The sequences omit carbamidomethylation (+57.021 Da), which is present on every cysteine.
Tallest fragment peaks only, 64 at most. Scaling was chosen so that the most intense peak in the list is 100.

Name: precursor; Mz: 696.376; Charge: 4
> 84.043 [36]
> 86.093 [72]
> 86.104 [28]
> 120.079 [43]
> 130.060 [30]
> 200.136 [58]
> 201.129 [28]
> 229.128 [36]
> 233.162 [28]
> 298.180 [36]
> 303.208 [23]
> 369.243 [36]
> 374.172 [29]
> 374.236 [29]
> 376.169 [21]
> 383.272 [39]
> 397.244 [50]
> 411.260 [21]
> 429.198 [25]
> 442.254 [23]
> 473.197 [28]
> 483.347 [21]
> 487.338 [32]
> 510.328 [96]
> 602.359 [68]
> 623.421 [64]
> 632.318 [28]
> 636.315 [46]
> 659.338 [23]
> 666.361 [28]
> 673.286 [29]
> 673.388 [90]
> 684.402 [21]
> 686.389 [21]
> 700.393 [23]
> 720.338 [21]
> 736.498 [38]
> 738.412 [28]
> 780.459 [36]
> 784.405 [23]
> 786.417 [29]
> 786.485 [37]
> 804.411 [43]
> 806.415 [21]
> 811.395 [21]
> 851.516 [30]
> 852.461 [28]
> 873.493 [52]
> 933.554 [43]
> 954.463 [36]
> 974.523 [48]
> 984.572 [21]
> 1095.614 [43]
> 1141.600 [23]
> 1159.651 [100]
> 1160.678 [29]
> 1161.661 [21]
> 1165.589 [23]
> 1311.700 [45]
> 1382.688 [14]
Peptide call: IPSLVILDDESEAQLPEFLADIVQK
Match probability: 0.99
Mods: none | Calculated mass: 2781.4688 Da | Explained intensity: 40% | Bond coverage: 15 of 24 | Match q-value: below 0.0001 | Protein: Sacsin (SACS, Q9NZJ4) | Residues: 822-846 | Residues whose order the peaks leave open: I1-S3, D9-E10, S11-E12, Q14-L15, P16-E17, D21-I22, V23-K25
Fragment ions: 1159.651 -> y10+; 510.328 -> b5+; 673.388 -> y6+; 602.359 -> y5+; 623.421 -> b6+; 397.244 -> internal PSLV; 1311.700 -> b12+; 120.079 -> immonium F; 933.554 -> y8+; 1095.614 -> b10+; 736.498 -> b7+; 786.485 -> y7+; 298.180 -> b3+; 851.516 -> b8+; 374.236 -> y3+; 374.172 -> internal PEF; 411.260 -> b4+; 1382.688 -> b13+

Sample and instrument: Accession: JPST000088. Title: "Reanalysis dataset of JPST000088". In terms of species, the sample is from Homo sapiens. Proteins were cut into peptides with trypsin. The instrument was TripleTOF 5600.